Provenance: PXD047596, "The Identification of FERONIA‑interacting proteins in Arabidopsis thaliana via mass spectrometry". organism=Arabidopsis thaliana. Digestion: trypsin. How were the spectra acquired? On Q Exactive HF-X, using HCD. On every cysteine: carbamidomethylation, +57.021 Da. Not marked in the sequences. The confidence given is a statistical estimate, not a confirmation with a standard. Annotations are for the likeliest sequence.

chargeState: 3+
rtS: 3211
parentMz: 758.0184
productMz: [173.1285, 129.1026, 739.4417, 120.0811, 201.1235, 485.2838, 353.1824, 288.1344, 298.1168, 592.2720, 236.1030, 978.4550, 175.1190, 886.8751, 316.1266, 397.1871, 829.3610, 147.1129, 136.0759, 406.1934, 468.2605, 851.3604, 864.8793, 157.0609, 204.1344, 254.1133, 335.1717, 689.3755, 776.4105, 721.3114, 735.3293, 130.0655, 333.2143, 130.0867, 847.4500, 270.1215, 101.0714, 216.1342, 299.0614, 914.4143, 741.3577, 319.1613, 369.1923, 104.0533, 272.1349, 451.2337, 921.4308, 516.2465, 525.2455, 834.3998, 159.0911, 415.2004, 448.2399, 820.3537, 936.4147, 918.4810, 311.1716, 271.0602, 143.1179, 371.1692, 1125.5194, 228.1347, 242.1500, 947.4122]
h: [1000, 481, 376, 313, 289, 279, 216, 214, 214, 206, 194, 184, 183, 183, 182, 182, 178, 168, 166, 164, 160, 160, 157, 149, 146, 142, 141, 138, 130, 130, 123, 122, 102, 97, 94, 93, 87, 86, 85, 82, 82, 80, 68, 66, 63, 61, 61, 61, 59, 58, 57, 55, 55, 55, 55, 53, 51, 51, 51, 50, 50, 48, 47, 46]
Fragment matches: 173.1285 [a2], 129.1026 [y1-H2O], 120.0811 [imm(F)], 201.1235 [b2], 592.2720 [y5], 978.4550 [y9], 147.1129 [y1], 406.1934 [y4], 204.1344 [y2], 721.3114 [y6], 130.0867 [y1-NH3], 319.1613 [y3], 921.4308 [y8], 516.2465 [int SIEW], 834.3998 [y7], 159.0911 [imm(W)], 1125.5194 [y10]
Top hit: TVDSSKPSGSNSFGSIEWSDGK
Posterior probability: 99%
Molecular formula: C96H146N26O38 | Calculated monoisotopic mass: 2271.0291 Da | Precursor mass error: +1.9 ppm | Backbone bonds with an ion: 11 of 21 | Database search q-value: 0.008 | Measured neutral mass: 2271.033 Da